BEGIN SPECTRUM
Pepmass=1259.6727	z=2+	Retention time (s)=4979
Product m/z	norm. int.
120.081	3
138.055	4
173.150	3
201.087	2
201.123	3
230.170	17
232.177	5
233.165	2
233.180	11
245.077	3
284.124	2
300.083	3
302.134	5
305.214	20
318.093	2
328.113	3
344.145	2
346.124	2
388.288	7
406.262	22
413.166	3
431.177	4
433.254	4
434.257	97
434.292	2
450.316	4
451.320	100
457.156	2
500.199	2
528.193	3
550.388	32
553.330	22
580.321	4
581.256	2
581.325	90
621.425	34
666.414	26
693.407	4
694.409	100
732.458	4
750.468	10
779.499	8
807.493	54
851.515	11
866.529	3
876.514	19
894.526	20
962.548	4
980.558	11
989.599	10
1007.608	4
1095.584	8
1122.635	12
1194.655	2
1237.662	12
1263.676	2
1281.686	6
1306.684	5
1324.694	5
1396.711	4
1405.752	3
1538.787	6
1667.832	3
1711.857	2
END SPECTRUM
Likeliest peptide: [TMTpro]-EFLLSLDDSVDETEAVK[TMTpro] (secure)
Bonds covered: 16 of 16
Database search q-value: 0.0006
Observed mass: 2517.331 Da
Order not fixed by the main ion series: none
Annotation:
- 120.081: F immonium
- 201.087: internal EA
- 201.123: internal LS
- 245.077: internal DE
- 284.124: internal DSV-H2O
- 300.083: internal DDS-H2O
- 302.134: internal DSV
- 305.214: cleaved tag
- 318.093: internal DDS
- 328.113: internal DET-H2O
- 344.145: internal LDD
- 346.124: internal DET
- 406.262: a1
- 431.177: internal SLDD
- 434.257: b1
- 434.292: y1-NH3
- 451.320: y1
- 550.388: y2
- 553.330: a2
- 581.325: b2
- 621.425: y3
- 666.414: a3
- 694.409: b3
- 732.458: y4-H2O
- 750.468: y4
- 779.499: a4
- 807.493: b4
- 851.515: y5
- 866.529: a5
- 876.514: b5-H2O
- 894.526: b5
- 962.548: y6-H2O
- 980.558: y6
- 989.599: b6-H2O
- 1007.608: b6
- 1095.584: y7
- 1122.635: b7
- 1194.655: y8
- 1237.662: b8
- 1263.676: y9-H2O
- 1281.686: y9
- 1306.684: b9-H2O
- 1324.694: b9
- 1396.711: y10
- 1405.752: b10-H2O
- 1538.787: b11
- 1667.832: b12
- 1711.857: y13

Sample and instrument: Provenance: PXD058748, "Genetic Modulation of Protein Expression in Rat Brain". Sample from Rattus norvegicus. Sample conditions: material: whole brain. Peptides were produced with trypsin as the protease. Acquisition: HCD on Orbitrap Fusion.